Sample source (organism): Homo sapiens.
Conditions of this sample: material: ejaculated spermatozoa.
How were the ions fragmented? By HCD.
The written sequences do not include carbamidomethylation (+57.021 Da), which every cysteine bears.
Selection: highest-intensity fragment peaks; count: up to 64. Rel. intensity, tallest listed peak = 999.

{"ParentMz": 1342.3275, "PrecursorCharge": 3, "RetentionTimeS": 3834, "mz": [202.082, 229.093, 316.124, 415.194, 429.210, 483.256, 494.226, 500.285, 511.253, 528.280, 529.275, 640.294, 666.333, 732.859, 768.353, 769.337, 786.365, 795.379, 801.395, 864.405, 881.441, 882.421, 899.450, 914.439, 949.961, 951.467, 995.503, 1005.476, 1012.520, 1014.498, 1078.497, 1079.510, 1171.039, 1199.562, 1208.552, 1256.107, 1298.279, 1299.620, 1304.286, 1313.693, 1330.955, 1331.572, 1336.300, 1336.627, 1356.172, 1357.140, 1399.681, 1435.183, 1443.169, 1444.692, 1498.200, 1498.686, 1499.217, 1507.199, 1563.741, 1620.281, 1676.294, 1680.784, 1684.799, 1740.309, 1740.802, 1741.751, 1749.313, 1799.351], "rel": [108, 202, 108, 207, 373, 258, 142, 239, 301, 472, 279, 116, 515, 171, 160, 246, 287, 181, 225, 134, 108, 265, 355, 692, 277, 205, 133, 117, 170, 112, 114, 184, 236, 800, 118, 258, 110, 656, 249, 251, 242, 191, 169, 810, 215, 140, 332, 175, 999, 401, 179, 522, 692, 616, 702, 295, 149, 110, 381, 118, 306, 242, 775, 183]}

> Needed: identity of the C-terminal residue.
P (proline).

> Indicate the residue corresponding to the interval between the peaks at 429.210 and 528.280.
gap=99.070; residue=valine (V); residue mass=99.068

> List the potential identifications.
LSNNVEELLQSSLSLGGQEQAPEHKQEQGVEHRQEP (prob. 99%)

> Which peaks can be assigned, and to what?
1336.63 [y11], 1199.56 [y21++], 1563.74 [y28++], 914.44 [y15++], 1299.62 [y23++], 1507.20 [y27++], 1498.69 [y27-NH3++], 666.33 [y5], 528.28 [b5], 429.21 [b4], 899.45 [b8], 1399.68 [y25++], 511.25 [b5-NH3], 1620.28 [y29++], 786.37 [b7], 529.28 [y4], 949.96 [y16++], 882.42 [b8-NH3], 1256.11 [y22++], 769.34 [b7-NH3], 500.29 [a5], 1171.04 [y20++], 801.40 [y13++], 1356.17 [y24++], 415.19 [int(SNNV)], 951.47 [y8], 229.09 [int(NN)], 1079.51 [y9], 795.38 [y6], 1498.20 [y27-H2O++], 732.86 [y12++], 1012.52 [b9], 768.35 [b7-H2O], 1676.29 [y30-NH3++], 995.50 [b9-NH3], 1208.55 [y10], 1005.48 [y17-NH3++], 640.29 [b6-NH3], 1078.50 [y18++], 881.44 [b8-H2O], 202.08 [int(SN)], 316.12 [int(SNN)]